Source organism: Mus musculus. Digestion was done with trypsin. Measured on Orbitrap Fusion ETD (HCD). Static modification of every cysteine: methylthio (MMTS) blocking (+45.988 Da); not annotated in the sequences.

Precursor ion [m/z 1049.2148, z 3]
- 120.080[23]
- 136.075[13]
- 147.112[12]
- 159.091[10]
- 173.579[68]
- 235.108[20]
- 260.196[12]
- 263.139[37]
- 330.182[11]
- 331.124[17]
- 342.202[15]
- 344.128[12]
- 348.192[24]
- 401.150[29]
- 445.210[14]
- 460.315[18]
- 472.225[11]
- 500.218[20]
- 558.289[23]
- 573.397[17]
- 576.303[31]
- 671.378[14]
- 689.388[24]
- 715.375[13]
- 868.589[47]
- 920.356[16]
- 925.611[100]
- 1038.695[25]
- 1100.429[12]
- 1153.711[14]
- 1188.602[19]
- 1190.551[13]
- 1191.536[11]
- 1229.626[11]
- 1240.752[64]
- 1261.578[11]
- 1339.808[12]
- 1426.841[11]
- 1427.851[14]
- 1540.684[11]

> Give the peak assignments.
{"imm(F)": 120.080, "y1+": 147.112, "b2+": 235.108, "y2+": 260.196, "b3-H2O+": 330.182, "int LLD": 342.202, "int PMD": 344.128, "b3+": 348.192, "int PMGD": 401.150, "y4+": 460.315, "int PMGDV": 500.218, "b5-H2O+": 558.289, "y5+": 573.397, "b5+": 576.303, "b6-H2O+": 671.378, "b6+": 689.388, "y8+": 868.589, "y9+": 925.611, "y10+": 1038.695, "y11+": 1153.711, "b11+": 1188.602, "y12+": 1240.752, "y13+": 1339.808, "y14+": 1426.841, "y14+ M+1": 1427.851}

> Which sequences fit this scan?
SFLLDLPMGDVPMDGMSVSDLGPVVLSLLK
Conf.: firm

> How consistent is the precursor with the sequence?
Computed m/z 1049.2126, giving +2.1 ppm error.

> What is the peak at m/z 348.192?
The peak at m/z 348.192 belongs to b3+, i.e. the first 3 residues (SFL), charge 1+.

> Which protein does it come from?
NmrA-like family domain-containing protein 1 (Nmral1, Q8K2T1), residues 183 to 212.